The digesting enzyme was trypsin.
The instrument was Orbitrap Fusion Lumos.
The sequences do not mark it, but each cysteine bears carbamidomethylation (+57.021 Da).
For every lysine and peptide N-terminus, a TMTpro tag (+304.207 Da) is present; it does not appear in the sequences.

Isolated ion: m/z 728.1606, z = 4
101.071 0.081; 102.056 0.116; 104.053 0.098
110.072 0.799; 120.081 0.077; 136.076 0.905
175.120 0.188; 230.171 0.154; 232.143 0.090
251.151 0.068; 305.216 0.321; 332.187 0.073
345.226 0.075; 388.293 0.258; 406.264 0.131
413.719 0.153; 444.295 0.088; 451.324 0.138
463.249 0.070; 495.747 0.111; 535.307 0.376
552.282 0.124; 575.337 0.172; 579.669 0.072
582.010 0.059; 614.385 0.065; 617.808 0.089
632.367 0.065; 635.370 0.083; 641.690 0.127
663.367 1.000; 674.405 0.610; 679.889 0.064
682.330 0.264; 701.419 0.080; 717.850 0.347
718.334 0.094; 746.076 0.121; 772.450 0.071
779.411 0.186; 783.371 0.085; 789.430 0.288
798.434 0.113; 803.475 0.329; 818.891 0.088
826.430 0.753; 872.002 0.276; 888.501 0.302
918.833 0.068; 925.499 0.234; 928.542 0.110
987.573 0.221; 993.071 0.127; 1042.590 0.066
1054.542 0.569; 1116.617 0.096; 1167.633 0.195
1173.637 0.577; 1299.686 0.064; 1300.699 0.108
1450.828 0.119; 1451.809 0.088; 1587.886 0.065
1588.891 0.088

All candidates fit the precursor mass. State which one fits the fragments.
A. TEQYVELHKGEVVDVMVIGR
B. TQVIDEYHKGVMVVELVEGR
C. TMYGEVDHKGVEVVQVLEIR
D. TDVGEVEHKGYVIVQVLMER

Choice A (TEQYVELHKGEVVDVMVIGR). Count of matched b and y ions: 25 for A, 3 for B, 2 for C and 5 for D.

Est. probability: 99%
Peak annotations: b3 663.367, Imm-Y 136.076, Imm-H 110.072, b4 826.430, y6 674.405, y11 1173.637, b6 1054.542, b2 535.307, y12 2+ 803.475, intact tag 305.216, y8 888.501, y7 789.430, y13 2+ 872.002, b5 925.499, y9 987.573, b7 1167.633, y1 175.120, y5 575.337, b1 406.264, y15 2+ 993.071, b11 3+ 641.690, b14 3+ 746.076, Imm-E 102.056, a4 798.434, y14 2+ 928.542, Imm-M 104.053, y10 1116.617, y2 232.143, y4 444.295, a3 635.370, Imm-Q 101.071, y3 345.226, b9 3+ 579.669, int LH 251.151